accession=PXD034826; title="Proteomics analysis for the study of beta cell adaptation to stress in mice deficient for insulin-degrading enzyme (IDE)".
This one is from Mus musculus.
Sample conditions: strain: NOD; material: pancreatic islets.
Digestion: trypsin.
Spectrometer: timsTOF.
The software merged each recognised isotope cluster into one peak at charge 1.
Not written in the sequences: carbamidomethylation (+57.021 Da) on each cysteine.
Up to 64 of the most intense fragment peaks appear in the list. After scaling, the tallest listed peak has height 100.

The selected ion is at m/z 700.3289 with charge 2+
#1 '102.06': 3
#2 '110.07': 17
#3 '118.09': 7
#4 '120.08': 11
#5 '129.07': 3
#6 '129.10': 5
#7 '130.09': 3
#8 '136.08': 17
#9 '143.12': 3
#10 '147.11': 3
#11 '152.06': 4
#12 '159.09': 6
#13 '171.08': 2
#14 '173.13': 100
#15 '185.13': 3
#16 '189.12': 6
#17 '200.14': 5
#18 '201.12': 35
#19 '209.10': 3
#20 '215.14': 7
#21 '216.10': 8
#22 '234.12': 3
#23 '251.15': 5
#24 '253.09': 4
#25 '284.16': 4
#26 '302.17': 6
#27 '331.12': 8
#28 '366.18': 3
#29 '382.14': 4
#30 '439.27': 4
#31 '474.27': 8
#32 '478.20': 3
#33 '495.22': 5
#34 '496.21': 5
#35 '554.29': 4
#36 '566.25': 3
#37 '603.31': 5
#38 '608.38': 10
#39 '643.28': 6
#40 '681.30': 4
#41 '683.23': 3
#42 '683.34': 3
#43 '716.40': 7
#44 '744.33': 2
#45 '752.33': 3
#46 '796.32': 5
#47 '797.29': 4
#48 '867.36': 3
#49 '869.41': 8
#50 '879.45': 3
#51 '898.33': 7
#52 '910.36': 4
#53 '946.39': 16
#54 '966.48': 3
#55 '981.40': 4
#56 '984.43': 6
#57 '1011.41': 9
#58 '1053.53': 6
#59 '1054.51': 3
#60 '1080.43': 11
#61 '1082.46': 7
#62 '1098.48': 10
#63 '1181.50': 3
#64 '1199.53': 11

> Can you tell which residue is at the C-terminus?
Valine, written V.

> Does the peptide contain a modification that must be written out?
Modifications to report: none.

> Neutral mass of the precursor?
1398.643 Da, from (m/z − 1.00728) × 2.

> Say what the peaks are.
- 118.09: y1
- 189.12: y2
- 439.27: y4
- 554.29: y5
- 683.34: y6
- 869.41: y7
- 984.43: y8
- 1098.48: y9
- 1199.53: y10
- 201.12: b2
- 302.17: b3
- 284.16: b3-H2O
- 1080.43: b9-H2O
- 173.13: a2
- 185.13: internal-LA
- 215.14: internal-LT
- 216.10: internal-TN
- 251.15: internal-HL
- 253.09: internal-DH
- 331.12: internal-TND
- 366.18: internal-DHL
- 382.14: internal-EDH
- 495.22: internal-EDHL
- 102.06: immonium E
- 110.07: immonium H
- 159.09: immonium W

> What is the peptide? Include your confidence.
SLTNDWEDHLAV, 0.99

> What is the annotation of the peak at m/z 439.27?
m/z 439.27 is identified as y4, representing the last 4 residues (HLAV), charge 1+.

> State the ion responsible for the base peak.
m/z 173.13, ion a2, the first 2 residues (SL), charge 1+, minus CO.